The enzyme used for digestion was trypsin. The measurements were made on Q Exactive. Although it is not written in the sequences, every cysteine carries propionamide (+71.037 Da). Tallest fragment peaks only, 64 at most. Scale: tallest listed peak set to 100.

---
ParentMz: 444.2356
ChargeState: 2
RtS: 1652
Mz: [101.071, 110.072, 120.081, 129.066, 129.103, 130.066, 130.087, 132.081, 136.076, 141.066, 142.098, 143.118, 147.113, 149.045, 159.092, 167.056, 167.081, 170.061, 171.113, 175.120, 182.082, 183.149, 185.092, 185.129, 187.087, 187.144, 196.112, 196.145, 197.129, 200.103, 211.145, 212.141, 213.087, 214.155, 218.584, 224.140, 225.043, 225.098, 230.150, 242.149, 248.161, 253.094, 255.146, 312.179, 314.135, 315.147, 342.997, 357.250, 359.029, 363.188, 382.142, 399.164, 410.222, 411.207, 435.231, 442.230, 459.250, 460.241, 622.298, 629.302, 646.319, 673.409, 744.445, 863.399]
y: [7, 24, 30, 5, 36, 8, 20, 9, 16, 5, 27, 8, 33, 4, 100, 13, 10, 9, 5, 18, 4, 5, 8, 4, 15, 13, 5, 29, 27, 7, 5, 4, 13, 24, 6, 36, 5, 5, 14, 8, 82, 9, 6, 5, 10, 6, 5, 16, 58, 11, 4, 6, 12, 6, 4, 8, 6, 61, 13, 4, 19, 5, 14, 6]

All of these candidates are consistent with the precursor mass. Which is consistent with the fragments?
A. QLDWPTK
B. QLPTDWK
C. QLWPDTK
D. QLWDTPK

Option: C; peptide: QLWPDTK. Ion types: b and y; matched: 4 for A, 3 for B, 6 for C and 4 for D.

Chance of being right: 0.99
Matched peaks:
* 101.071 = a1
* 129.103 = y1-H2O
* 130.087 = y1-NH3
* 147.113 = y1
* 159.092 = imm. W
* 185.092 = PD-CO internal
* 213.087 = PD internal
* 214.155 = a2
* 224.140 = b2-H2O
* 230.150 = y2-H2O
* 242.149 = b2
* 248.161 = y2
* 314.135 = PDT internal
* 315.147 = y5-NH3²⁺
* 363.188 = y3
* 399.164 = WPD internal
* 410.222 = b3-H2O
* 411.207 = b3-NH3
* 435.231 = prec-H2O²⁺
* 442.230 = y4-H2O
* 460.241 = y4
* 622.298 = b5-H2O
* 646.319 = y5